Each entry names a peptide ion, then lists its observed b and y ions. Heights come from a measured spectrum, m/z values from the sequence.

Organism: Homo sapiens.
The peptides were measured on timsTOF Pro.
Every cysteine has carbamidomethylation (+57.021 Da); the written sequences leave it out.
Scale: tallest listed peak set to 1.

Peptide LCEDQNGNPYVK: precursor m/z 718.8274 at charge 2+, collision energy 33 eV
1) m_z 274.122 int 0.66 ion b2
2) m_z 403.165 int 1.00 ion b3
3) m_z 409.245 int 0.57 ion y3
4) m_z 506.297 int 0.96 ion y4
5) m_z 518.192 int 0.52 ion b4
6) m_z 620.340 int 0.75 ion y5
7) m_z 677.362 int 0.60 ion y6
8) m_z 760.293 int 0.71 ion b6
9) m_z 791.405 int 0.40 ion y7
10) m_z 919.463 int 0.20 ion y8
11) m_z 931.357 int 0.59 ion b8
12) m_z 1028.410 int 0.41 ion b9
13) m_z 1034.490 int 0.72 ion y9
14) m_z 1163.533 int 0.49 ion y10

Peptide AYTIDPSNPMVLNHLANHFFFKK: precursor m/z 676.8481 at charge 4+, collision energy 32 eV
1) m_z 275.208 int 0.48 ion y2
2) m_z 336.155 int 1.00 ion b3
3) m_z 422.276 int 0.54 ion y3
4) m_z 519.780 int 0.39 ion y8²⁺
5) m_z 564.266 int 0.33 ion b5
6) m_z 569.345 int 0.34 ion y4
7) m_z 644.851 int 0.34 ion y10²⁺
8) m_z 716.413 int 0.46 ion y5
9) m_z 758.415 int 0.45 ion y12²⁺
10) m_z 807.949 int 0.50 ion y13²⁺
11) m_z 853.472 int 0.36 ion y6
12) m_z 862.394 int 0.33 ion b8
13) m_z 873.469 int 0.33 ion y14²⁺
14) m_z 921.995 int 0.99 ion y15²⁺
15) m_z 926.457 int 0.51 ion b17²⁺
16) m_z 979.017 int 0.38 ion y16²⁺
17) m_z 1022.533 int 0.49 ion y17²⁺
18) m_z 1038.552 int 0.18 ion y8
19) m_z 1071.059 int 0.61 ion y18²⁺
20) m_z 1128.573 int 0.46 ion y19²⁺

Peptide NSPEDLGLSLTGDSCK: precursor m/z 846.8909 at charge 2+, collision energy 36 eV
1) m_z 299.135 int 0.66 ion b3
2) m_z 307.143 int 0.26 ion y2
3) m_z 394.175 int 0.54 ion y3
4) m_z 428.178 int 0.49 ion b4
5) m_z 509.202 int 0.38 ion y4
6) m_z 543.205 int 1.00 ion b5
7) m_z 566.224 int 0.59 ion y5
8) m_z 656.289 int 0.39 ion b6
9) m_z 667.272 int 0.93 ion y6
10) m_z 713.310 int 0.51 ion b7
11) m_z 780.356 int 0.29 ion y7
12) m_z 826.394 int 0.37 ion b8
13) m_z 867.388 int 0.38 ion y8
14) m_z 913.426 int 0.35 ion b9
15) m_z 980.472 int 0.18 ion y9
16) m_z 1037.493 int 0.53 ion y10
17) m_z 1127.558 int 0.58 ion b11
18) m_z 1150.577 int 0.54 ion y11
19) m_z 1265.604 int 0.28 ion y12
20) m_z 1299.606 int 0.38 ion b13
21) m_z 1491.700 int 0.21 ion y14

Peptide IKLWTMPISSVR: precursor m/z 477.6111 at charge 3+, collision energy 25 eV
1) m_z 329.698 int 1.00 ion y6²⁺
2) m_z 361.219 int 0.60 ion y3
3) m_z 448.251 int 0.64 ion y4
4) m_z 561.336 int 0.50 ion y5
5) m_z 642.397 int 0.59 ion b5
6) m_z 658.388 int 0.63 ion y6
7) m_z 659.371 int 0.32 ion y11²⁺
8) m_z 773.438 int 0.25 ion b6
9) m_z 789.429 int 0.29 ion y7
10) m_z 870.491 int 0.39 ion b7
11) m_z 1157.639 int 0.30 ion b10

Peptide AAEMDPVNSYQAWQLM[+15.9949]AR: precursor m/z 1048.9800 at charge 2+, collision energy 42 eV
1) m_z 246.156 int 0.55 ion y2
2) m_z 272.124 int 0.47 ion b3
3) m_z 393.191 int 0.39 ion y3
4) m_z 506.276 int 0.37 ion y4
5) m_z 518.192 int 1.00 ion b5
6) m_z 615.244 int 0.57 ion b6
7) m_z 634.334 int 0.72 ion y5
8) m_z 714.313 int 0.59 ion b7
9) m_z 820.413 int 0.07 ion y6
10) m_z 828.356 int 0.37 ion b8
11) m_z 891.451 int 0.30 ion y7
12) m_z 915.388 int 0.20 ion b9
13) m_z 1019.509 int 0.51 ion y8
14) m_z 1078.451 int 0.38 ion b10
15) m_z 1182.572 int 0.28 ion y9
16) m_z 1206.510 int 0.32 ion b11
17) m_z 1463.626 int 0.42 ion b13
18) m_z 1579.769 int 0.51 ion y13
19) m_z 1591.685 int 0.22 ion b14
20) m_z 1694.796 int 0.15 ion y14

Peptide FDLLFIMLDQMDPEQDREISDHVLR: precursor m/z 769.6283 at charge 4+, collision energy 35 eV
1) m_z 263.103 int 0.96 ion b2
2) m_z 376.187 int 0.55 ion b3
3) m_z 489.271 int 0.71 ion b4
4) m_z 524.330 int 0.39 ion y4
5) m_z 726.389 int 0.55 ion y6
6) m_z 749.423 int 0.42 ion b6
7) m_z 797.403 int 0.93 ion y13²⁺
8) m_z 854.916 int 1.00 ion y14²⁺
9) m_z 920.436 int 0.48 ion y15²⁺
10) m_z 1041.979 int 0.82 ion y17²⁺
11) m_z 1164.041 int 0.67 ion y19²⁺